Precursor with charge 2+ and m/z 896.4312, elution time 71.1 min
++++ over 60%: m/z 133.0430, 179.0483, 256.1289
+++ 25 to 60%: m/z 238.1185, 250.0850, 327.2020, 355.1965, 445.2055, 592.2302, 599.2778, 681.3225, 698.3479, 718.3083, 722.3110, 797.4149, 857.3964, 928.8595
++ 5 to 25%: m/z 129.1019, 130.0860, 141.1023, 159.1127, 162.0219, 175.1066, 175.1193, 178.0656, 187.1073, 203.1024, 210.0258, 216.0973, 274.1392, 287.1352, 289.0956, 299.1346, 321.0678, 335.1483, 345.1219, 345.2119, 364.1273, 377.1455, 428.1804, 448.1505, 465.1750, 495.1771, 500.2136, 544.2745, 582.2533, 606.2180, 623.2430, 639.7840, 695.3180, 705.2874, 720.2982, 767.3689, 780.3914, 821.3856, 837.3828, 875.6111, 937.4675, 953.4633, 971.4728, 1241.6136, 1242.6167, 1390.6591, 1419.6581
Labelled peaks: 179.0483 -> y1, 250.0850 -> y2, 364.1273 -> y3, 465.1750 -> y4, 623.2430 -> y6, 722.3110 -> y7, 821.3856 -> y8, 1419.6581 -> y14, 187.1073 -> b2, 274.1392 -> b3, 971.4728 -> b10, 448.1505 -> y4-NH3, 606.2180 -> y6-NH3, 705.2874 -> y7-NH3, 256.1289 -> b3-H2O, 355.1965 -> b4-H2O, 953.4633 -> b10-H2O, 159.1127 -> a2, 287.1352 -> internal TNA, 299.1346 -> internal PSN, 599.2778 -> internal PSNSNV, 133.0430 -> imm(C(cam))
Assignment: VSSVPSNSNVVVGTTNAC(cam) - 0.99
Mods: carbamidomethylation on C18; Formula: C72H122N22O29S; Monoisotopic mass: 1790.8469 Da; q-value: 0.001; From protein: Keratin, type II cuticular Hb6 (KRT86, O43790); Protein positions: 453-470; Protein's organism: Homo sapiens; Measured neutral mass: 1790.848 Da; Peptide ends: one end was not made by the enzyme; Order not fixed by the main ion series: V1-S2, P5-V10, G13-T14

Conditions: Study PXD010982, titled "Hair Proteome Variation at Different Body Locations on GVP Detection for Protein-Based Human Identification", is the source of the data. Sample source (organism): Homo sapiens. Recorded for this sample: material: hair. Digestion protease: trypsin. These are HCD spectra acquired on Q Exactive.